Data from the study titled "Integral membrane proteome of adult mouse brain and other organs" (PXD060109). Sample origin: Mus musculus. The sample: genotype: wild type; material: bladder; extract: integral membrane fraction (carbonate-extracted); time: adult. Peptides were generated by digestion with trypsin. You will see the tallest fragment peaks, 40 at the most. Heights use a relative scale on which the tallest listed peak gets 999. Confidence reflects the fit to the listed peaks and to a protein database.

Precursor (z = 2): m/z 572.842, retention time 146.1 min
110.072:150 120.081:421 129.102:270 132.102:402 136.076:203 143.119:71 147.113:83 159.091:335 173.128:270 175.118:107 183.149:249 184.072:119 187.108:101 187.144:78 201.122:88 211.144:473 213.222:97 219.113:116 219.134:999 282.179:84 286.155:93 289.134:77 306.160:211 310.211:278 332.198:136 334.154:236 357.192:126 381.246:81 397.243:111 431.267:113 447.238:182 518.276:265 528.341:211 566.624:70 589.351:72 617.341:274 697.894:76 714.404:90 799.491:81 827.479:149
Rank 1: WFLAVPLVSL
Conf.: 99%
Could also be: none close
Chemical formula: C59H89N11O12; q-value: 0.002; Observed mass: 1143.669 Da; Peptide ends: one end was not made by the enzyme; Residues whose order the peaks leave open: W1-F2
Assignments:
132.102 y1 +L
219.134 y2 +S
528.341 y5 +PLV
334.154 b2 +WF
447.238 b3 +L
518.276 b4 +A
617.341 b5 +V
714.404 b6 +P
827.479 b7 +L
201.122 y2-H2O
306.160 a2
589.351 a5
183.149 internal-PL-CO
187.108 internal-VS
211.144 internal-PL
310.211 internal-VPL
332.198 internal-FLA
381.246 internal-LAVP
397.243 internal-PLVS
431.267 internal-FLAV
120.081 F immonium
159.091 W immonium